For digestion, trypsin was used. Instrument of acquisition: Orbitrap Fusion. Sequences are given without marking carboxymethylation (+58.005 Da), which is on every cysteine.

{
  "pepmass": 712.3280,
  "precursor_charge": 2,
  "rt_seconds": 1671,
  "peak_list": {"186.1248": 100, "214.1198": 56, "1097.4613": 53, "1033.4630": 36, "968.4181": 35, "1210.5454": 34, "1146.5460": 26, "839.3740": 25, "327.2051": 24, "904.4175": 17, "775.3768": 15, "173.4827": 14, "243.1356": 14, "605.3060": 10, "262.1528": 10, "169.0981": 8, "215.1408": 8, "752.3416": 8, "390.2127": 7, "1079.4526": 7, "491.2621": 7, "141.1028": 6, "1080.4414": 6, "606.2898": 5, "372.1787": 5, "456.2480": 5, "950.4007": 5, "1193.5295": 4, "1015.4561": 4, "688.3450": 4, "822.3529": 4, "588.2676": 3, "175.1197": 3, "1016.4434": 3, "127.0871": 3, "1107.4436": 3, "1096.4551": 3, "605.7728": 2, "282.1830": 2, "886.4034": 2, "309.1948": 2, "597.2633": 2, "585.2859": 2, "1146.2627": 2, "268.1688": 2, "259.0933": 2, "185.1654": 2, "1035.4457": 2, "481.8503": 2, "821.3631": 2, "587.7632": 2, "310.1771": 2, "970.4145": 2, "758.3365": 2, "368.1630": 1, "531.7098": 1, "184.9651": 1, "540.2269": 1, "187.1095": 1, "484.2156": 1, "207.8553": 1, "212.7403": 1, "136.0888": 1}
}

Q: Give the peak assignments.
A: 175.1197 y1+ +R; 262.1528 y2+ +S; 390.2127 y3+ +Q; 491.2621 y4+ +T; 605.3060 y5+ +N; 752.3416 y6+ +M[Oxidation]; 839.3740 y7+ +S; 968.4181 y8+ +Q[Deamidated]; 1097.4613 y9+ +E; 1210.5454 y10+ +I; 605.7728 y10++; 214.1198 b2+ +NV; 327.2051 b3+ +I; 456.2480 b4+ +E; 688.3450 y6-CH4SO+; 368.1630 y6-NH3++; 775.3768 y7-CH4SO+; 821.3631 y7-H2O+; 822.3529 y7-NH3+; 904.4175 y8-CH4SO+; 950.4007 y8-H2O+; 1033.4630 y9-CH4SO+; 1079.4526 y9-H2O+; 1080.4414 y9-NH3+; 540.2269 y9-H2O++; 1146.5460 y10-CH4SO+; 1193.5295 y10-NH3+; 597.2633 y10-NH3++; 309.1948 b3-H2O+; 310.1771 b3-NH3+; 1016.4434 b9-H2O+; 186.1248 a2+; 215.1408 internal-IE-CO; 243.1356 internal-IE; 259.0933 internal-EQ[Deamidated]; 372.1787 internal-IEQ[Deamidated]

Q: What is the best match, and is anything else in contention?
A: {"NVIEQ[Deamidated]SM[Oxidation]NTQSR": 0.99}

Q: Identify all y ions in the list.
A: y1, y2, y3, y4, y5, y6, y7, y8, y9 and y10.

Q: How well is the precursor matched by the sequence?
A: We calculate m/z 712.3277, so the error is +0.4 ppm.